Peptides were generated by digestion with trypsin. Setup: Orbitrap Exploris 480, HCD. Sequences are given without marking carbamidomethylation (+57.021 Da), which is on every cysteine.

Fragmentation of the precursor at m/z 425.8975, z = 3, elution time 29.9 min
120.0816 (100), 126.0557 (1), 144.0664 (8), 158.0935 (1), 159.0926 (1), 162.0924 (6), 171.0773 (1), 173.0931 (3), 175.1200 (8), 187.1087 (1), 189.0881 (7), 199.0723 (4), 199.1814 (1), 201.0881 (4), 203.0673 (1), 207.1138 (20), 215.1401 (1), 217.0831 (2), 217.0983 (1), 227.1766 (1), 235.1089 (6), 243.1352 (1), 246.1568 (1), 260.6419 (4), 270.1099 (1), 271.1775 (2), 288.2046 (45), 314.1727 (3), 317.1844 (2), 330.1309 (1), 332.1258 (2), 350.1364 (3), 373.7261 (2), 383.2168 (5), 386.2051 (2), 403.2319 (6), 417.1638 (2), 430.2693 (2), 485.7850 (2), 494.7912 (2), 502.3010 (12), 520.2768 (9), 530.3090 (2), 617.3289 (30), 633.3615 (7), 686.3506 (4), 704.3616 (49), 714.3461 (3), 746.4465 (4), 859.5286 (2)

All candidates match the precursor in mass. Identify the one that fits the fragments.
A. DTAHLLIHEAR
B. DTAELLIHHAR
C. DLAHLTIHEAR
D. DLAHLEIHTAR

B: DTAELLIHHAR.

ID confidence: 99%
Interpreted peaks: 175.1200 [y1], 246.1568 [y2], 383.2168 [y3], 520.2768 [y4], 260.6419 [y4²⁺], 633.3615 [y5], 317.1844 [y5²⁺], 746.4465 [y6], 373.7261 [y6²⁺], 859.5286 [y7], 430.2693 [y7²⁺], 494.7912 [y8²⁺], 530.3090 [y9²⁺], 217.0831 [b2], 417.1638 [b4], 158.0935 [y1-NH3], 485.7850 [y8-H2O²⁺], 199.0723 [b2-H2O], 270.1099 [b3-H2O], 189.0881 [a2]